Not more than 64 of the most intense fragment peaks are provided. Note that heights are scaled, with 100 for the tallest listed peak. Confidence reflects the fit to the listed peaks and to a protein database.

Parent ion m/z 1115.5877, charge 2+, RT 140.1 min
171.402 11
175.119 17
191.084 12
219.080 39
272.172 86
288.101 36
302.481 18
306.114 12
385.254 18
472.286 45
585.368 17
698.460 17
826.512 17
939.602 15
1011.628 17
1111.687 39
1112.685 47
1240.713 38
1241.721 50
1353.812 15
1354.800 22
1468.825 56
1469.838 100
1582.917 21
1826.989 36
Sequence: SMSVDEIDLETALQLLSLPR
Certainty: 0.99
Next best: -
Molecular formula: C96H164N24O34S; Monoisotopic mass: 2229.1562 Da; Share of listed intensity explained: 84%; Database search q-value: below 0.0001; Precursor neutral mass: 2229.161 Da
Labelled peaks:
175.12: y1
272.17: y2
385.25: y3
472.29: y4
585.37: y5
698.46: y6
826.51: y7
939.60: y8
1111.69: y10
1240.71: y11
1353.81: y12
1468.83: y13
219.08: b2
306.11: b3
288.10: b3-H2O
191.08: a2
1112.69: y10 13C
1241.72: y11 13C
1469.84: y13 13C

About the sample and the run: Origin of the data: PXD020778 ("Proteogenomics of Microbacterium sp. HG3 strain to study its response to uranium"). The sample was obtained from Microbacterium sp. Experimental condition: strain: HG3. Digestion of the proteins employed trypsin. The mass spectrometer was Q Exactive HF.